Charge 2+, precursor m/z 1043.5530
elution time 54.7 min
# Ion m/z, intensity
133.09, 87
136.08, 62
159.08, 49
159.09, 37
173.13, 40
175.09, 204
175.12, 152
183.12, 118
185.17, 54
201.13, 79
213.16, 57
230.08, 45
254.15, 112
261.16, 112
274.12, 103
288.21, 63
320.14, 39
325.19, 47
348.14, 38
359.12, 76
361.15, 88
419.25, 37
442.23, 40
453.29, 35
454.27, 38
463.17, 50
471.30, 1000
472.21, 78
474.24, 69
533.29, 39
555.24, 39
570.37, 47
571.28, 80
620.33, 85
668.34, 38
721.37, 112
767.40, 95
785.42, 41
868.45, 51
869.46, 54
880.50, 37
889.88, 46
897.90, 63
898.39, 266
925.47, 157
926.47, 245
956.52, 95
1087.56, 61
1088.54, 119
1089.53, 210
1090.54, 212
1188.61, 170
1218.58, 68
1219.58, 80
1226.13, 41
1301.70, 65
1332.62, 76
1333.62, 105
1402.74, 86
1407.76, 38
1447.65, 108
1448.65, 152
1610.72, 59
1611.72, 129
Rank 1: IVNDELTITMGEEAVPLNK
Confidence: very high, 99%
Modified residues: none | Precursor error: +12.0 ppm | Share of listed intensity explained: 36% | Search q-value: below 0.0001 | Source protein: Signal recognition particle protein (ffh, A0AB35FXU4) | Position in protein: 78-96 | Residues the ladder does not order: I1-V2, N3-D4, G11-A14, P16-L17, N18-K19
Peak assignments: 185.17 = a2+, 213.16 = b2+, 261.16 = y2+, 325.19 = PLN internal, 359.12 = NDE internal, 442.23 = b4+, 453.29 = y4-H2O+, 454.27 = y4-NH3+, 471.30 = y4+, 472.21 = NDEL internal, 570.37 = y5+, 571.28 = b5+, 767.40 = b7-H2O+, 785.42 = b7+, 880.50 = b8-H2O+, 956.52 = y9+, 1087.56 = y10+, 1188.61 = y11+, 1301.70 = y12+, 1402.74 = y13+

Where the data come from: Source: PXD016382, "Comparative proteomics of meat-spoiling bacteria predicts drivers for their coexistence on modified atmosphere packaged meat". Experimental condition: material: bacterial cells; medium: meat simulation medium; time: exponential growth phase. The protease here was trypsin. The instrument was Q Exactive HF-X, and the fragmentation method was HCD.